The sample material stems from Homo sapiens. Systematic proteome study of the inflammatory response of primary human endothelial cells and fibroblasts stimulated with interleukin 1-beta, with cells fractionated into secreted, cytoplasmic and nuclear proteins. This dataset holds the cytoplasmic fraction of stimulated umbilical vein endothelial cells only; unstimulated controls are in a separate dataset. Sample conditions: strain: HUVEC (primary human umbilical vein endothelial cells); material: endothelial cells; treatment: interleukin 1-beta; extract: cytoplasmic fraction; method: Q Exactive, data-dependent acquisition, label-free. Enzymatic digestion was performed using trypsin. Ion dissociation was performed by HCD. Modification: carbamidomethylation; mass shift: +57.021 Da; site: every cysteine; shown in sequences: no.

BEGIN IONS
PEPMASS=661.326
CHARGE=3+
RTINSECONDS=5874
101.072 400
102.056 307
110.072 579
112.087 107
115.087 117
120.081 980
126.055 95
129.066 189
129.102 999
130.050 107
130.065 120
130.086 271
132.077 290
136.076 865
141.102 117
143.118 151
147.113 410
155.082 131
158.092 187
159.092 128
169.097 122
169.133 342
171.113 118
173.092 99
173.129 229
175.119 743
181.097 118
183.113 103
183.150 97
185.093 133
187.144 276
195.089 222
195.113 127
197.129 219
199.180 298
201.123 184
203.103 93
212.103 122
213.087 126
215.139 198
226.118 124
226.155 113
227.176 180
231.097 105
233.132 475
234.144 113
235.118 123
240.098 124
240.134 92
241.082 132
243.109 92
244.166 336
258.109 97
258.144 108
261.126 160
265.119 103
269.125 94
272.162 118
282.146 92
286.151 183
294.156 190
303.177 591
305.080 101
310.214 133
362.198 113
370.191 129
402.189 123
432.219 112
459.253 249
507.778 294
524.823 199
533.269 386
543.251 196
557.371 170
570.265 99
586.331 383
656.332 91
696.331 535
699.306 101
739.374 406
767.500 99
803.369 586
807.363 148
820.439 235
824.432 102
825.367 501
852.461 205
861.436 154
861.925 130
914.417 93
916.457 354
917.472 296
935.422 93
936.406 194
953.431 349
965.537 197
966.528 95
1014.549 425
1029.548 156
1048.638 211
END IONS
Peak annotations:
y1 +R: 175.12
y2 +Q: 303.18
y3 +E: 432.22
y4 +T: 533.27
y5 +Y: 696.33
y6 +E: 825.37
y7 +Q: 953.43
y14^2: 861.44
b2 +M(ox)L: 261.13
b7: 803.37
b7^2: 402.19
b8 +L: 916.46
b9 +L: 1029.55
y1-NH3: 158.09
y2-NH3: 286.15
y6-H2O: 807.36
y7-H2O: 935.42
y7-NH3: 936.41
b2-CH4SO: 197.13
b7-CH4SO: 739.37
b8-CH4SO: 852.46
b9-CH4SO: 965.54
a2: 233.13
Q immonium: 101.07
E immonium: 102.06
R-NH3 immonium: 112.09
Y immonium: 136.08
Putative peptide: M(ox)LAAREDLLQEYTEQR, 99%
Matched intensity: 38% | Backbone bonds with an ion: 10 of 15 | Source protein: Supervillin (SVIL, O95425) | Position in protein: 1367-1382 | Organism: Homo sapiens | Neutral mass: 1980.956 Da